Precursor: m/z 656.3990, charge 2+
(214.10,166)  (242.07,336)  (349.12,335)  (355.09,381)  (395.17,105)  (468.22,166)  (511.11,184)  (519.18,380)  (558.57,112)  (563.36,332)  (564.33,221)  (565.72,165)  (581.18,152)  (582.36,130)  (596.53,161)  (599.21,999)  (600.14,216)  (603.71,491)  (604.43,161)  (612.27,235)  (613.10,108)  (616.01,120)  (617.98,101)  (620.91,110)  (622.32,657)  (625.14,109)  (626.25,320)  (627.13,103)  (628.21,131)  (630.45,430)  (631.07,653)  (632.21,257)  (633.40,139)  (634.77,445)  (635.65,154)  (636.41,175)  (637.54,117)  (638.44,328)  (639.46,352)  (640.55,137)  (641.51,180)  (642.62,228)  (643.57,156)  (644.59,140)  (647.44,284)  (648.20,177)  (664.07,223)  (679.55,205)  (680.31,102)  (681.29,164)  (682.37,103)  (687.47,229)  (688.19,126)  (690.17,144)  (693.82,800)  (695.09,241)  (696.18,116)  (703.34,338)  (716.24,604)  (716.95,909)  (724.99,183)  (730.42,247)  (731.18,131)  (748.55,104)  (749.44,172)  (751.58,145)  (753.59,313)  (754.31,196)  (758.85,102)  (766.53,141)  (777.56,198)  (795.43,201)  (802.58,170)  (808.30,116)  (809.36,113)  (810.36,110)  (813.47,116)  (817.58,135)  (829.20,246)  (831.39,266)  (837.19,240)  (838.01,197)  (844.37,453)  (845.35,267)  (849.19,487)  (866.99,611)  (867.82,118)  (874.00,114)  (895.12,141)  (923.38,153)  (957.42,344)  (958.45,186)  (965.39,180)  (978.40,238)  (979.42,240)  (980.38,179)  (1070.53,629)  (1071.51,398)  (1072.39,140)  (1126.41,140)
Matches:
1. (cam)-IALLNVELELK - possible, 45%
Precursor neutral mass: 1310.783 Da
Interpreted peaks: 214.10 -> a2, 242.07 -> b2, 355.09 -> b3, 468.22 -> b4, 631.07 -> y5, 632.21 -> y5 M+1, 647.44 -> parent-18^2, 681.29 -> b6, 730.42 -> y6, 844.37 -> y7, 845.35 -> y7 M+1, 923.38 -> b8, 957.42 -> y8, 958.45 -> y8 M+1, 1070.53 -> y9, 1071.51 -> y9 M+1

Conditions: Proteins were subjected to digestion with trypsin. The peptide ions were fragmented by CID. MS2 resolution: low (0.5 m/z tolerance).